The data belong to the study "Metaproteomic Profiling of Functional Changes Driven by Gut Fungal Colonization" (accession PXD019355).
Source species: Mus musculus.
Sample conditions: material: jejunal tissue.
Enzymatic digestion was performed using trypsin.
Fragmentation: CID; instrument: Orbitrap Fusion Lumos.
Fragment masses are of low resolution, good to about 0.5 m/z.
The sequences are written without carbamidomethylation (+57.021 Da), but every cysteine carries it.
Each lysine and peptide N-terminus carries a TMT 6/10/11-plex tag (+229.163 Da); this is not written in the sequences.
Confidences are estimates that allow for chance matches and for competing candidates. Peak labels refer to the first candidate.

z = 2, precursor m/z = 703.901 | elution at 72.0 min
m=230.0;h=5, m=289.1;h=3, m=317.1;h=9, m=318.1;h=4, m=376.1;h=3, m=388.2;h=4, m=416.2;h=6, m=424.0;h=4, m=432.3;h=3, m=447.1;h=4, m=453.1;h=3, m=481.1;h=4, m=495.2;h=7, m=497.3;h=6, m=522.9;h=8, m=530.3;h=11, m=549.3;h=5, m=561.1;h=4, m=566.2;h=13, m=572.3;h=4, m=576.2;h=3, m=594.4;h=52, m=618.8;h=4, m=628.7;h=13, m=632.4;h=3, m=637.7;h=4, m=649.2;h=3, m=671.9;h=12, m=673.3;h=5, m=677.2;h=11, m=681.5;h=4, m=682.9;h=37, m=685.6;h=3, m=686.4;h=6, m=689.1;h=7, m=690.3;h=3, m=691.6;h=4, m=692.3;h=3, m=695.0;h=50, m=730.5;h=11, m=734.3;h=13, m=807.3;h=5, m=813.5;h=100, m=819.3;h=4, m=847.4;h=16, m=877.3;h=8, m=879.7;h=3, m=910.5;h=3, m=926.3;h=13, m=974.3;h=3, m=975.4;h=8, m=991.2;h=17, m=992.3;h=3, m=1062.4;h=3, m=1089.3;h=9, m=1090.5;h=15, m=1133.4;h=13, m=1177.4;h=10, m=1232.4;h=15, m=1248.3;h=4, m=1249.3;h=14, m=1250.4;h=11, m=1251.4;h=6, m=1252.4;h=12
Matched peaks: 289.1 [a1+] | 317.1 [b1+] | 388.2 [a2+] | 416.2 [b2+] | 432.3 [y4+] | 530.3 [b3+] | 649.2 [a4+] | 673.3 [y6+] | 677.2 [b4+] | 695.0 [parent-H2O++] | 730.5 [y7+] | 734.3 [b5+] | 847.4 [b6+] | 877.3 [y8+] | 974.3 [y9-NH3+] | 975.4 [b7+] | 991.2 [y9+] | 992.3 [y9+ isotope] | 1062.4 [b8+] | 1090.5 [y10+] | 1133.4 [b9+] | 1232.4 [b10+]
Likeliest peptide: SVNFGIQSAVR
Estimated confidence: near certain
Mods: only the fixed ones | Theoretical neutral mass: 1405.7881 Da | Bond coverage: 10 of 10 | Source protein: Bone marrow proteoglycan (Prg2, Q61878) | Species: Mus musculus | Precursor neutral mass: 1405.787 Da